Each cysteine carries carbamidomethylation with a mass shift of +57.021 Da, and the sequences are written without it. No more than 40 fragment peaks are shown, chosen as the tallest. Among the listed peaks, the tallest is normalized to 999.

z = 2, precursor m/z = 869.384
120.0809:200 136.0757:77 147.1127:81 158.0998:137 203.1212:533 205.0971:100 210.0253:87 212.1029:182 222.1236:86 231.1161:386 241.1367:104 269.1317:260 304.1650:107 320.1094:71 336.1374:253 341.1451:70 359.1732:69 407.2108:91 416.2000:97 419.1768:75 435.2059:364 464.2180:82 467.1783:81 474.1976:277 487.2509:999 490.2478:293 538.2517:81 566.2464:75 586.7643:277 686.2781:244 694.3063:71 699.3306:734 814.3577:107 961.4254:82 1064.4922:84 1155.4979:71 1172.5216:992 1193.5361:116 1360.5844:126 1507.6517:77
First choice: MVFGMPNFDPDPNEK
Reliability: secure
Mods: none | Formula: C77H112N18O24S2 | Explained intensity: 79% | Backbone bonds with an ion: 9 of 14 | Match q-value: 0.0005 | Measured neutral mass: 1736.753 Da | Specificity: one end was not made by the enzyme | Order not shown by the fragments: M1-V2, P6-N7, P10-D11, P12-E14
Ion assignments: 120.08: imm. F, 147.11: y1, 203.12: a2, 205.10: internal FG, 212.10: internal PN, 231.12: b2, 304.17: internal VFG, 336.14: internal FGM, 341.15: internal PNE, 359.17: internal PNF, 407.21: a4, 435.21: b4, 474.20: internal PNFD, 487.25: y4, 538.25: a5, 566.25: b5, 586.76: y10 2+, 686.28: internal PNFDPD, 699.33: y6, 814.36: y7, 961.43: y8, 1155.50: y10-NH3, 1172.52: y10, 1360.58: y12, 1507.65: y13

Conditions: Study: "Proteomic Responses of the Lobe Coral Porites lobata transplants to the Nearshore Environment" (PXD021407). The material is from Porites lobata. Sample conditions: material: coral fragment; extract: host S9 post-mitochondrial protein fraction, tryptic digest. Cleavage enzyme: trypsin. Mass spectrometer Q Exactive, fragmentation HCD.